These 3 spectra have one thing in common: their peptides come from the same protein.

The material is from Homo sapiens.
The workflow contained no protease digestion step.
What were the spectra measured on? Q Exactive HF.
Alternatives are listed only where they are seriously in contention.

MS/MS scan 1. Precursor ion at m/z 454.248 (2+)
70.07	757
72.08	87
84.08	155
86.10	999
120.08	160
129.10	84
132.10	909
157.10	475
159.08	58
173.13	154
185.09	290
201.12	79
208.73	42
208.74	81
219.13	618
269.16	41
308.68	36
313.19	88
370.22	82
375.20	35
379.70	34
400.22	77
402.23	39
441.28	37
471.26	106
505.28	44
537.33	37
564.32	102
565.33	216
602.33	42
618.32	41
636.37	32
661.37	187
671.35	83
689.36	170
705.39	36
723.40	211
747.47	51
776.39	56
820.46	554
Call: SPSKAFASL, confident, 99%
Peak assignments:
132.10  y1
219.13  y2
636.37  y6
723.40  y7
820.46  y8
185.09  b2
400.22  b4
471.26  b5
618.32  b6
689.36  b7
776.39  b8
201.12  y2-H2O
705.39  y7-H2O
671.35  b7-H2O
379.70  b8-H2O^2
157.10  a2
661.37  a7
159.08  internal AS
313.19  internal PSK
602.33  internal PSKAFA
70.07  imm. P
84.08  imm. K-NH3
86.10  imm. L/I
120.08  imm. F

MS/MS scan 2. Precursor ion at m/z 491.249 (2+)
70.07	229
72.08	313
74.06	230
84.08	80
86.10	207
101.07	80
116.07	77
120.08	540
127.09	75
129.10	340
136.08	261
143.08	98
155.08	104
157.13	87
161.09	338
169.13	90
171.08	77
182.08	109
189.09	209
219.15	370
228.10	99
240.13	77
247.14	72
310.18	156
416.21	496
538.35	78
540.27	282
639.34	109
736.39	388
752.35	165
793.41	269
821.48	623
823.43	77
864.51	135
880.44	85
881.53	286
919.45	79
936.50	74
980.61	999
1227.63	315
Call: TSGPVTEKY, confident, 99%
Peak assignments:
182.08  y1
310.18  y2
540.27  y4
639.34  y5
736.39  y6
793.41  y7
880.44  y8
189.09  b2
171.08  b2-H2O
228.10  b3-H2O
74.06  a1
161.09  a2
70.07  imm. P
72.08  imm. V
84.08  imm. K-NH3
136.08  imm. Y

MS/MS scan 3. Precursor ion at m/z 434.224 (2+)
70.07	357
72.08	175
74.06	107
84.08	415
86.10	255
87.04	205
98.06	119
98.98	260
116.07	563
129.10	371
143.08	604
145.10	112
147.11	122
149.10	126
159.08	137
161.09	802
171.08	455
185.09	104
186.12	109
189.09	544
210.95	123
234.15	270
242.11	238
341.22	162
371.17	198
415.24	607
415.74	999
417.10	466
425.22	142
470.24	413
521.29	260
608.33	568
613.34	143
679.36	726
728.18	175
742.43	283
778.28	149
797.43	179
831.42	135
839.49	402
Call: STASSSLSK, confident, 99%
Peak assignments:
147.11  y1
234.15  y2
521.29  y5
608.33  y6
679.36  y7
189.09  b2
129.10  y1-H2O
171.08  b2-H2O
242.11  b3-H2O
161.09  a2
425.22  precursor-H2O^2
74.06  imm. T
84.08  imm. K-NH3
86.10  imm. L/I

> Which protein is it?
Mucin-16 (MUC16, Q8WXI7).